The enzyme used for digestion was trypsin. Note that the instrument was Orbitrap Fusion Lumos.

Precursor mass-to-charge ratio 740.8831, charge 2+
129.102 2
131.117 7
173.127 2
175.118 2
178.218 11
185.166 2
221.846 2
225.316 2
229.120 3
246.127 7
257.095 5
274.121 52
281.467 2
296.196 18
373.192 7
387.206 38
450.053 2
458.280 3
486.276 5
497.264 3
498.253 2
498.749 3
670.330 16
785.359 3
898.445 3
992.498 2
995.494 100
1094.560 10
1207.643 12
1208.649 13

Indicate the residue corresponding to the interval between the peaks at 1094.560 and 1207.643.
The separation is 113.083, consistent with leucine or isoleucine (L/I) at residue mass 113.084.

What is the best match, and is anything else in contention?
IC[+57.0215]LVPLDAFNYR (prob. 99%)

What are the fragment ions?
995.494	y8
274.121	b2
387.206	b3
670.330	y5
1208.649	y10 iso1
1207.643	y10
1094.560	y9
246.127	a2
373.192	internal C[+57.0215]LV
486.276	b4
458.280	a4
785.359	y6
898.445	y7
229.120	internal LD
498.253	y8^2
175.118	y1

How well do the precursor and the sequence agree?
The calculated m/z comes out at 740.8845, for an error of -1.9 ppm.